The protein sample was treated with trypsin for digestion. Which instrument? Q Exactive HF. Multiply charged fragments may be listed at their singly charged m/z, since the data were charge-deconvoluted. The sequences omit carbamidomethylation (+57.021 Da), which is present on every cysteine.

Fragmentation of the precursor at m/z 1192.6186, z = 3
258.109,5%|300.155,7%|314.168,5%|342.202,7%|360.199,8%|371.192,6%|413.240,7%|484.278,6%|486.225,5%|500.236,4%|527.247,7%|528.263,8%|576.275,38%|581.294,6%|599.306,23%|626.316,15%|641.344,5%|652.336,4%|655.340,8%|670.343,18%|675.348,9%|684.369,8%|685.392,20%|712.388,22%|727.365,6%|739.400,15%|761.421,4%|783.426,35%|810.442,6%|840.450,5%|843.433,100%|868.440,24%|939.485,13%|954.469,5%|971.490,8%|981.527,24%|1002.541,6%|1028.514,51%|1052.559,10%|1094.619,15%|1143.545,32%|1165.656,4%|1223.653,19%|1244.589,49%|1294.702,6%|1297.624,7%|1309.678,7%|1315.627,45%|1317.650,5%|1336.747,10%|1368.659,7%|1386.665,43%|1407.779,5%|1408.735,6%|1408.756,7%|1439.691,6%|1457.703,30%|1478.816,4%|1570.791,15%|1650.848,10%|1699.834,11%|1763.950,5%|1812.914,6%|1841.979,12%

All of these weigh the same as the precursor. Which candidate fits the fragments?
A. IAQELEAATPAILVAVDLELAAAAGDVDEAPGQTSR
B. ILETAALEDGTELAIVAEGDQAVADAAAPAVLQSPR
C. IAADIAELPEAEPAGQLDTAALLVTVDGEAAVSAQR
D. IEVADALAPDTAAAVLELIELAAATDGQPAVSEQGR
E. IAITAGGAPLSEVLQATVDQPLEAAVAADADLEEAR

D

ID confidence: 99%
Interpreted peaks: 258.109 internal EQ; 300.155 internal EVA; 342.202 b3; 360.199 y3; 371.192 internal ADAL; 413.240 b4; 527.247 internal PDTAAA; 528.263 b5; 576.275 y5; 581.294 b6-H2O; 599.306 b6; 675.348 y6; 712.388 b7; 783.426 b8; 843.433 y8; 954.469 y9-NH3; 971.490 y9; 1028.514 y10; 1143.545 y11; 1244.589 y12; 1297.624 y13-H2O; 1309.678 b14; 1315.627 y13; 1368.659 y14-H2O; 1386.665 y14; 1408.735 b15; 1439.691 y15-H2O; 1457.703 y15; 1570.791 y16; 1650.848 b17; 1699.834 y17; 1763.950 b18; 1812.914 y18